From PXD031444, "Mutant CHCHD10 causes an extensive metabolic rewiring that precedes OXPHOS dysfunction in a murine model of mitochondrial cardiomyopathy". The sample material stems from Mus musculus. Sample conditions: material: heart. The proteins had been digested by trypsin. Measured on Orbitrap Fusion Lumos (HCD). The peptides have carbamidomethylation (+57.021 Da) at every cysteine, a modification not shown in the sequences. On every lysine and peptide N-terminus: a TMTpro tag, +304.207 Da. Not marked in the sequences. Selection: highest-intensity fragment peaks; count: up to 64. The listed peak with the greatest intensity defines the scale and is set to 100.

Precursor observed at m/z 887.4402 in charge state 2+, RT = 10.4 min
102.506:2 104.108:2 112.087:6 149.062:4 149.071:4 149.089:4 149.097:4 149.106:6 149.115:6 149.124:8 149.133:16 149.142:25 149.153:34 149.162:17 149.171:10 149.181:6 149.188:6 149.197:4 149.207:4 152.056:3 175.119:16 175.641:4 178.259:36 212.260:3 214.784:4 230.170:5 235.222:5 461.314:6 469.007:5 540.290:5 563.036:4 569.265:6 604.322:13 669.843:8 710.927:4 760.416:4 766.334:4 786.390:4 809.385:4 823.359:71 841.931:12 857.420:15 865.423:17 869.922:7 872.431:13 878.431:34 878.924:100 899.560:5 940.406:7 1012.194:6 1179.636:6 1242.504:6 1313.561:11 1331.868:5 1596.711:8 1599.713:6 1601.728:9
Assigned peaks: 112.09 [immonium R-17] | 175.12 [y1] | 461.31 [b1] | 540.29 [b8^2] | 604.32 [b10^2] | 669.84 [b11^2] | 766.33 [y7] | 878.43 [parent-18^2] | 878.92 [parent-17^2] | 940.41 [y9] | 1242.50 [y12] | 1313.56 [y13]
What it could be:
#1 RASSQSSAGAMTCR 0.99
PTMs: only the fixed ones; Elemental formula: C62[13C]7H121N23[15N]2O25S2; Monoisotopic mass: 1772.8582 Da; Error: +4.3 ppm; Matched intensity: 33%; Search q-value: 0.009; From protein: Myomesin 2 (Myom2, Q14BI5); Protein positions: 56-69; Protein's organism: Mus musculus; Observed mass: 1772.866 Da; Order not shown by the fragments: S3-Q5, G9-A10, T12-C13